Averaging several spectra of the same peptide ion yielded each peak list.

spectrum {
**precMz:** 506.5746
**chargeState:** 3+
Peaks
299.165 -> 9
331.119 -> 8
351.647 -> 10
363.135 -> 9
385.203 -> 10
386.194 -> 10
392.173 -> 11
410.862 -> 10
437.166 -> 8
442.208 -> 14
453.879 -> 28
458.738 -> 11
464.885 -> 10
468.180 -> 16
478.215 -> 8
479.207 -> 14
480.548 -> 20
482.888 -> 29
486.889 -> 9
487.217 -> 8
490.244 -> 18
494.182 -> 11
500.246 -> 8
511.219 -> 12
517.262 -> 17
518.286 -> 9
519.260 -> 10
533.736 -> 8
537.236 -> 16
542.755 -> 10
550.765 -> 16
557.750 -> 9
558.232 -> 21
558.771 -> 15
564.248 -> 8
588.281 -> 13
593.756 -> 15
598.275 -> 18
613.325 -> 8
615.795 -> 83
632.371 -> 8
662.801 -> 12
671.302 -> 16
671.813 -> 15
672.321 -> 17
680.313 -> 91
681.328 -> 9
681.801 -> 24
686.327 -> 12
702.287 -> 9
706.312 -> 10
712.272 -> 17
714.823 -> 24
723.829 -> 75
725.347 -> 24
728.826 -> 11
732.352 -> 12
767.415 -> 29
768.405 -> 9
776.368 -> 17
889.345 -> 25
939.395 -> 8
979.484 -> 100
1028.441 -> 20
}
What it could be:
#1 ASEGGHPDHLNAQGK (near certain)
Mods: none
Calculated mass: 1516.7019 Da
Share of listed intensity explained: 56%
Bond coverage: 9 of 14
Labelled peaks: 979.484 is y9, 680.313 is y13 2+, 615.795 is y12 2+, 723.829 is y14 2+, 482.888 is y14 3+, 767.415 is y7, 453.879 is y13 3+, 714.823 is y14-H2O 2+, 558.232 is b11 2+, 490.244 is y9 2+, 517.262 is y5, 672.321 is y13-H2O 2+ iso2, 671.302 is y13-H2O 2+, 558.771 is y10 2+, 671.813 is y13-H2O 2+ iso1, 593.756 is b12 2+, 386.194 is y4-NH3, 410.862 is y12 3+, 768.405 is y7 iso1, 299.165 is internal LNA, 613.325 is y6-NH3, 500.246 is y5-NH3, 331.119 is internal SEGG

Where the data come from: The analysed material came from Zea mays. Fragmentation mode: CID.